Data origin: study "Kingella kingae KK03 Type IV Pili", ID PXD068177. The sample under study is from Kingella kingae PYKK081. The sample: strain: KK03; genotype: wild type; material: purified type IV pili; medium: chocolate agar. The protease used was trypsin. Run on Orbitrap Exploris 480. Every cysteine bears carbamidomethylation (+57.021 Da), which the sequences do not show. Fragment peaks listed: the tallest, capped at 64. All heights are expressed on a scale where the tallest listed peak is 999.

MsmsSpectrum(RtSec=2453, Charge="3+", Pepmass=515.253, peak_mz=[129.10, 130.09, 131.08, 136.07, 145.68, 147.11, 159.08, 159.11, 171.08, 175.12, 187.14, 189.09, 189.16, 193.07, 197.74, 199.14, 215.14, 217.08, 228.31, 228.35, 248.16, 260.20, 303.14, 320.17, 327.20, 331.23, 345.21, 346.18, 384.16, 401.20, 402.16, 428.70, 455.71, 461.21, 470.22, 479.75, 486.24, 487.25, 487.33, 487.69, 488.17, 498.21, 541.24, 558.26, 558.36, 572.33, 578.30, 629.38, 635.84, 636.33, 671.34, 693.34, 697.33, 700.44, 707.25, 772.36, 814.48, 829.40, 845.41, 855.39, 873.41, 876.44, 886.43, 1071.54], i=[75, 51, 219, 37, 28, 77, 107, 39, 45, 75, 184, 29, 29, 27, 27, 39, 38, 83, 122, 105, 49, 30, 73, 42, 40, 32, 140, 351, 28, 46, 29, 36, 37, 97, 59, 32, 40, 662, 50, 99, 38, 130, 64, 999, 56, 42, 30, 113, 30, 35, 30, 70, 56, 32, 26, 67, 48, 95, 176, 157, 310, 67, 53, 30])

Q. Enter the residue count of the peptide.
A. It has 14 residues.

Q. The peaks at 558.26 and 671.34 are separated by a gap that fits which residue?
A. The separation is 113.08, consistent with leucine or isoleucine (L/I) at residue mass 113.08.

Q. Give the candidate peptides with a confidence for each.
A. SADDRLNTLPDGNR
How sure: confident, 99%
Alternative assignments: none in contention

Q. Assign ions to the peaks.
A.
* 131.08 = a2
* 159.08 = b2
* 175.12 = y1
* 187.14 = int(TL-CO)
* 215.14 = int(TL)
* 346.18 = y3
* 428.70 = b8-NH3(2+)
* 461.21 = y4
* 486.24 = y13(3+)
* 541.24 = y5-NH3
* 558.26 = y5
* 635.84 = y11(2+)
* 671.34 = y6
* 693.34 = y12(2+)
* 772.36 = b7
* 845.41 = a8
* 855.39 = b8-H2O
* 873.41 = b8
* 886.43 = y8